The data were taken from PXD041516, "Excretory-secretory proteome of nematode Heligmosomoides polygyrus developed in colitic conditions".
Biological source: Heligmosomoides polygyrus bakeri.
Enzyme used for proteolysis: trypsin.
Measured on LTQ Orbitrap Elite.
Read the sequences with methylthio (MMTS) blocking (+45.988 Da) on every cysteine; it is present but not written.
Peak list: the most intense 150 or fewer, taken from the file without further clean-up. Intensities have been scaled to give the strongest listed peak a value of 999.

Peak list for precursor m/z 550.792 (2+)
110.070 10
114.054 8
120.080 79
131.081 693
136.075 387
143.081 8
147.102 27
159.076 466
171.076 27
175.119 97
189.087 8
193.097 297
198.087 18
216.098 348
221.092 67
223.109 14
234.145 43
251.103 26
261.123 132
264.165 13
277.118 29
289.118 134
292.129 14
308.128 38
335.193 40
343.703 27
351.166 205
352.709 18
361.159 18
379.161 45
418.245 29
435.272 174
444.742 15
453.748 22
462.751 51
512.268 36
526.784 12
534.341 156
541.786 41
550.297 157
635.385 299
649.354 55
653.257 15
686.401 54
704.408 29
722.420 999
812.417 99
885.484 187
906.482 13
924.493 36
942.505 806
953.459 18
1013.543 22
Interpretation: SAGYSTVFLR
Probability correct: 99%
PTMs: none | Molecular formula: C50H77N13O15 | Backbone bonds with an ion: 8 of 9 | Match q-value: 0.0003 | Protein: Lysozyme-2 (lys-2, G3C8W2) | Protein's organism: Heligmosomoides polygyrus | Neutral mass: 1099.569 Da
Labelled peaks:
- y1, 175.119
- y3, 435.272
- y4, 534.341
- y5, 635.385
- y6, 722.420
- y7, 885.484
- y8, 942.505
- y9, 1013.543
- b2, 159.076
- b3, 216.098
- b4, 379.161
- y3-NH3, 418.245
- y6-H2O, 704.408
- y6-H2O++, 352.709
- y8-H2O, 924.493
- y8-H2O++, 462.751
- b3-H2O, 198.087
- a2, 131.081
- a4, 351.166
- parent-H2O++, 541.786
- int. ST-H2O, 171.076
- int. ST, 189.087
- int. GY-CO, 193.097
- int. GY, 221.092
- int. YS-CO, 223.109
- int. YS, 251.103
- int. AGY, 292.129
- imm. F, 120.080
- imm. Y, 136.075